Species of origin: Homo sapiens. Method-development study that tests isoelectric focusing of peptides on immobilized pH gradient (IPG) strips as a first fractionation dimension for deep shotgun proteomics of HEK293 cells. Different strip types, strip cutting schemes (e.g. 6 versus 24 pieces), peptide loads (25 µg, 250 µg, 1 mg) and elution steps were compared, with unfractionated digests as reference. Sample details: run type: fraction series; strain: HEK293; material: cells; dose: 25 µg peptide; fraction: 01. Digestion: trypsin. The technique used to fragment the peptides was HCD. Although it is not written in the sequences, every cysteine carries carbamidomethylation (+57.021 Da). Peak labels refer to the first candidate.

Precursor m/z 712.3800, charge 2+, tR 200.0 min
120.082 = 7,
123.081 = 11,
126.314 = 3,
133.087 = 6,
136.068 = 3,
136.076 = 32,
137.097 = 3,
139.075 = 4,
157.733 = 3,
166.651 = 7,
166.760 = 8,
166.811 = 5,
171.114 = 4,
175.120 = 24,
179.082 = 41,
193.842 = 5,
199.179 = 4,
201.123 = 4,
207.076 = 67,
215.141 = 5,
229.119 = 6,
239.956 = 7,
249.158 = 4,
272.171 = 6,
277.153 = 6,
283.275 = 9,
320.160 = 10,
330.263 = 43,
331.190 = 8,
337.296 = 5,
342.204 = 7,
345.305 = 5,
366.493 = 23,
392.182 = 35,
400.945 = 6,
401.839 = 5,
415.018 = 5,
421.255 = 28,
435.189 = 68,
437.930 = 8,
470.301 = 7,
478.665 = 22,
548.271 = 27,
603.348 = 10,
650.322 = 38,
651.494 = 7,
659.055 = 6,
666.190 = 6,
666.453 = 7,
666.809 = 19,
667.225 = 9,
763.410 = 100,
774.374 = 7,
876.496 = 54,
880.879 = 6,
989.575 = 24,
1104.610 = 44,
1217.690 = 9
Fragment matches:
immonium F 120.082
immonium Y 136.076
y1 175.120
a1 179.082
internal LD-28 201.123
b1 207.076
internal LD 229.119
b2 320.160
internal LDL 342.204
y3 421.255
b3 435.189
b4 548.271
y5 650.322
y6 763.410
y7 876.496
y8 989.575
y9 1104.610
y10 1217.690
Peptide call: [Carbamyl]-YLDLILNDFVR [0.90]
Monoisotopic mass: 1422.7507 Da; Matched intensity: 63%; Backbone bonds with an ion: 8 of 10; Source protein: Lysine--tRNA ligase (KARS1, Q15046); Taxon: Homo sapiens